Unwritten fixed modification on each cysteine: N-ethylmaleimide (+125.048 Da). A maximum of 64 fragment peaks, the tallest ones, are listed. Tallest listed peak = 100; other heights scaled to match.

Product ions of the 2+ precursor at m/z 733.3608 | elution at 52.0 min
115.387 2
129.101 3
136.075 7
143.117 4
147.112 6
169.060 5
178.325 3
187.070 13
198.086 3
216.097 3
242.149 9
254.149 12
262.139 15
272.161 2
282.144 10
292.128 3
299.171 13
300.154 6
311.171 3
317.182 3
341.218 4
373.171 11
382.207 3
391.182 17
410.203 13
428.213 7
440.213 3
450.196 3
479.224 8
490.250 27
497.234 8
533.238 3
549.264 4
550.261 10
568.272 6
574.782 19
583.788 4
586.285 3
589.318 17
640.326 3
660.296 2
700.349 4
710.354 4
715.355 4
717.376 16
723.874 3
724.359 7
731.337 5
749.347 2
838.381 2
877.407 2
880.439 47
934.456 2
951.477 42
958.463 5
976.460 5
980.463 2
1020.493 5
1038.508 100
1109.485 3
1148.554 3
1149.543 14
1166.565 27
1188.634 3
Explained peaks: 147.112 = y1 +K, 262.139 = y2 +D, 391.182 = y3 +E, 490.250 = y4 +V, 589.318 = y5 +V, 717.376 = y6 +Q, 880.439 = y7 +Y, 951.477 = y8 +A, 1038.508 = y9 +S, 1166.565 = y10 +Q, 583.788 = y10^2, 640.326 = y11^2 +L, 187.070 = b2 +EG, 300.154 = b3 +L, 428.213 = b4 +Q, 586.285 = b6 +SA, 749.347 = b7 +Y, 877.407 = b8 +Q, 129.101 = y1-H2O, 373.171 = y3-H2O, 700.349 = y6-NH3, 934.456 = y8-NH3, 1020.493 = y9-H2O, 1148.554 = y10-H2O, 1149.543 = y10-NH3, 574.782 = y10-H2O^2, 169.060 = b2-H2O, 282.144 = b3-H2O, 410.203 = b4-H2O, 497.234 = b5-H2O, 568.272 = b6-H2O, 731.337 = b7-H2O, 958.463 = b9-H2O, 272.161 = a3, 724.359 = parent-H2O^2, 198.086 = int QS-H2O, 216.097 = int QS, 242.149 = int LQ, 292.128 = int YQ, 299.171 = int GLQ, 450.196 = int QSAY, 136.075 = imm(Y)
Putative peptide: EGLQSAYQVVEDK, probability 0.99
Modified residues: none
Molecular formula: C63H100N16O24
Theoretical neutral mass: 1464.7096 Da
Precursor mass error: -1.8 ppm
Matched intensity: 85%
Bonds covered: 11 of 12
Order taken from the database: E1-G2

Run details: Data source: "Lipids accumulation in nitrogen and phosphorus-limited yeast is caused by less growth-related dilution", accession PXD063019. The study covers Yarrowia lipolytica and Rhodotorula toruloides. Peptides were generated by digestion with trypsin. Ion dissociation was performed by HCD.